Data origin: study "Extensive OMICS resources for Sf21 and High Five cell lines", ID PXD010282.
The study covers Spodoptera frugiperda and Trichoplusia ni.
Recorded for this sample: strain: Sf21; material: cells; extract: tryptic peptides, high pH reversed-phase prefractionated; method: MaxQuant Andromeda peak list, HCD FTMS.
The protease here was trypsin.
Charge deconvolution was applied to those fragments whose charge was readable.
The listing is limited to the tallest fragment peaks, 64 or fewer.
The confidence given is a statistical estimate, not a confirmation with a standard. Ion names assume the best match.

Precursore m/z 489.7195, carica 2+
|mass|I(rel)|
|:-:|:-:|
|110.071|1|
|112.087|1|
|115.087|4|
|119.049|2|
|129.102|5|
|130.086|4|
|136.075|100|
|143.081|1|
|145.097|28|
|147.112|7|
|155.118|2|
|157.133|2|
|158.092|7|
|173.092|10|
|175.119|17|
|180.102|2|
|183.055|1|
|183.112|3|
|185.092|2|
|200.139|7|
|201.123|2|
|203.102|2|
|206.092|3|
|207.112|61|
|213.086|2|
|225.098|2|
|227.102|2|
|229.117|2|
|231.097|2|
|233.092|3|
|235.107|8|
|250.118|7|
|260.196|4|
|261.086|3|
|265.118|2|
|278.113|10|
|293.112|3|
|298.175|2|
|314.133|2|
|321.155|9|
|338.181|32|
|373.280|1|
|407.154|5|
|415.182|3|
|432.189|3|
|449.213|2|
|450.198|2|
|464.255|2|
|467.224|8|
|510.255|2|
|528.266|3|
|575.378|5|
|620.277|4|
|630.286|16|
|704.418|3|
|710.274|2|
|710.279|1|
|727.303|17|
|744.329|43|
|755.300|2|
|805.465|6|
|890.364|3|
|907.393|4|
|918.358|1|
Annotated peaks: {"175.119": "y1 +R", "338.181": "y2 +Y", "467.224": "y3 +E", "630.286": "y4 +Y", "744.329": "y5 +N", "907.393": "y6 +Y", "235.107": "b2 +AY", "158.092": "y1-NH3", "449.213": "y3-H2O", "450.198": "y3-NH3", "727.303": "y5-NH3", "890.364": "y6-NH3", "207.112": "a2", "321.155": "a3", "250.118": "YN-CO internal", "265.118": "YE-CO internal", "278.113": "YN internal", "293.112": "YE internal", "407.154": "NYE internal", "112.087": "Imm-R-NH3", "136.075": "Imm-Y"}
Best hit: AYNYEYR
Confidence in the match: 99%
Modified residues: none | Molecular formula: C45H59N11O14 | Monoisotopic mass: 977.4243 Da | Error: +0.2 ppm | Bond coverage: 6 of 6 | Neutral mass: 977.424 Da | Order not shown by the fragments: none